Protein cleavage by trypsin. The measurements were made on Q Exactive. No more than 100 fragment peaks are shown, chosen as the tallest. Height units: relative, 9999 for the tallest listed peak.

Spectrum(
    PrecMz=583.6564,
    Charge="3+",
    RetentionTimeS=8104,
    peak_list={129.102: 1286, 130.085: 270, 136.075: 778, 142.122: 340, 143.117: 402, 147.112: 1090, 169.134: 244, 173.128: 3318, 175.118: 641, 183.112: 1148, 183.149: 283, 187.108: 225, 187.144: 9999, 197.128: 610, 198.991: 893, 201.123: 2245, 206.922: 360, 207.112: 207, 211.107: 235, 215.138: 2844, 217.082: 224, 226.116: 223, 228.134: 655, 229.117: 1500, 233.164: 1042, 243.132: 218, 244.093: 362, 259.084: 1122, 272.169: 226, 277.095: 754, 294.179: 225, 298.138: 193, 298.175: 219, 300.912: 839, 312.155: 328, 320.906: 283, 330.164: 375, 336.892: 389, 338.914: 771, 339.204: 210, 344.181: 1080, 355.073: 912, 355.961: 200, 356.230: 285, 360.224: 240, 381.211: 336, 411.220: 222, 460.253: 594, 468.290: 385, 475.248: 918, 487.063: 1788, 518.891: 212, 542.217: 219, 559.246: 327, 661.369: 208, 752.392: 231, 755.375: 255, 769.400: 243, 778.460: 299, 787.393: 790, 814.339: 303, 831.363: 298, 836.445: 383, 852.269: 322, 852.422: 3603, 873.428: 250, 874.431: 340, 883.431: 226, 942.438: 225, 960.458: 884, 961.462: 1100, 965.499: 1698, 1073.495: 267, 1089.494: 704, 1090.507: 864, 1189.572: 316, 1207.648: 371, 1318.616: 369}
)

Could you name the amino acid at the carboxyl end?
Lysine (K)

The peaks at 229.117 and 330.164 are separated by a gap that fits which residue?
The two peaks differ by 101.047; this matches threonine (T), residue mass 101.048.

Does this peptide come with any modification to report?
No modifications to list.

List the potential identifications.
LDTVINKLPFNEAFK, probability 99%

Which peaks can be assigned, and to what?
129.102 y1-H2O, 130.085 y1-NH3, 147.112 y1, 183.112 y3²⁺, 201.123 a2, 211.107 b2-H2O, 229.117 b2, 294.179 y2, 312.155 b3-H2O, 330.164 b3, 356.230 internal-INK, 411.220 b4-H2O, 559.246 internal-PFNEA, 755.375 y6, 852.422 y7, 965.499 y8, 1207.648 y10

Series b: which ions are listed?
b2 and b3.